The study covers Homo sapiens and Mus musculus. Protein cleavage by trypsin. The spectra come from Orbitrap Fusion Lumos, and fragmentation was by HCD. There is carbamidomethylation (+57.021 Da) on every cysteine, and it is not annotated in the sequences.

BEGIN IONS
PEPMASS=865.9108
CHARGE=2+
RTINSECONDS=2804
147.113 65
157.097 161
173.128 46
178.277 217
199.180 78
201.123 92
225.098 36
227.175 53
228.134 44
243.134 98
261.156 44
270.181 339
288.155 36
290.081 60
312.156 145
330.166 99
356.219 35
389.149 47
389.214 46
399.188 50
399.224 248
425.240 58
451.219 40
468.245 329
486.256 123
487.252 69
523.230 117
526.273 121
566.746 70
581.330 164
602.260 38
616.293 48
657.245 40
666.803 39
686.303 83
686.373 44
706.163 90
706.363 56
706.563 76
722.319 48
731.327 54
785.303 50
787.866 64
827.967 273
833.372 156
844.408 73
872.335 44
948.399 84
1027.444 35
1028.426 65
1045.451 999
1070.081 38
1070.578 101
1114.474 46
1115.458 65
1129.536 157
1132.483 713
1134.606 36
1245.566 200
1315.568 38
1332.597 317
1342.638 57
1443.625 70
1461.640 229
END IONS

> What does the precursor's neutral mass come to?
Take the m/z, subtract 1.00728, multiply what remains by 2, and you get 1729.807 Da.

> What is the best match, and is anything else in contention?
(carb)-LIESLSPDFCHQNK (probable, 85%)

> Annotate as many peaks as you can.
147.113  y1
261.156  y2
389.214  y3
526.273  y4
686.303  y5
833.372  y6
948.399  y7
1045.451  y8
523.230  y8^2
1132.483  y9
566.746  y9^2
1245.566  y10
1332.597  y11
666.803  y11^2
1461.640  y12
731.327  y12^2
787.866  y13^2
157.097  b1
270.181  b2
399.224  b3
486.256  b4
686.373  b6
1027.444  y8-H2O
1028.426  y8-NH3
1114.474  y9-H2O
1115.458  y9-NH3
1315.568  y11-NH3
1443.625  y12-H2O
722.319  y12-H2O^2
468.245  b4-H2O
581.330  b5-H2O
173.128  int SL-CO
201.123  int SL
243.134  int IE
288.155  int SLS
312.156  int IES-H2O
330.166  int IES
657.245  int PDFCH
785.303  int PDFCHQ

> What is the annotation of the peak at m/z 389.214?
m/z 389.214 = y3; the last 3 residues (QNK), charge 1+.